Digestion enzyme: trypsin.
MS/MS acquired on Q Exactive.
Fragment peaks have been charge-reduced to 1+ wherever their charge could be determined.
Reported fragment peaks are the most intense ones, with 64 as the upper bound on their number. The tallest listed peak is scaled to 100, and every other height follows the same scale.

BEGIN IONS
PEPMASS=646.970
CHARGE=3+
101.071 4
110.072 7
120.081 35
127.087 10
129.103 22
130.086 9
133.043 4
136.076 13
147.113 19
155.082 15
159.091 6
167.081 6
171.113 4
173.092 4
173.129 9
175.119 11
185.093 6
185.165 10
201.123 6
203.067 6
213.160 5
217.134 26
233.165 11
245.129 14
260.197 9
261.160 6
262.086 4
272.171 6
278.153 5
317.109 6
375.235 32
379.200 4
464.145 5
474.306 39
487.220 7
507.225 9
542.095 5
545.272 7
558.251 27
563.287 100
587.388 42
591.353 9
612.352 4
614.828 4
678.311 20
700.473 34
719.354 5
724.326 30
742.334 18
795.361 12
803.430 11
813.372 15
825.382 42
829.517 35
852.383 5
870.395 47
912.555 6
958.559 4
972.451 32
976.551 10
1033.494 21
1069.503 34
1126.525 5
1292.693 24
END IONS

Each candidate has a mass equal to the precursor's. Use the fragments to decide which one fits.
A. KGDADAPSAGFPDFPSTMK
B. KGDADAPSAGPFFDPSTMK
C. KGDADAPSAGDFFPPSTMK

Chosen: B (KGDADAPSAGPFFDPSTMK). Count the b and y ions that match: 12 for A, 14 for B and 11 for C.

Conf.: 0.99
Fragment matches: 147.113 y1 +K, 278.153 y2 +M, 379.200 y3 +T, 563.287 y5 +PS, 678.311 y6 +D, 825.382 y7 +F, 972.451 y8 +F, 1069.503 y9 +P, 1126.525 y10 +G, 487.220 b5, 558.251 b6 +A, 742.334 b8 +PS, 813.372 b9 +A, 870.395 b10 +G, 129.103 y1-H2O, 130.086 y1-NH3, 545.272 y5-H2O, 724.326 b8-H2O, 795.361 b9-H2O, 852.383 b10-H2O, 127.087 internal-GP-CO, 155.082 internal-GP, 167.081 internal-PS-H2O, 185.093 internal-PS, 217.134 internal-PF-CO, 245.129 internal-PF, 507.225 internal-PFFD, 120.081 F immonium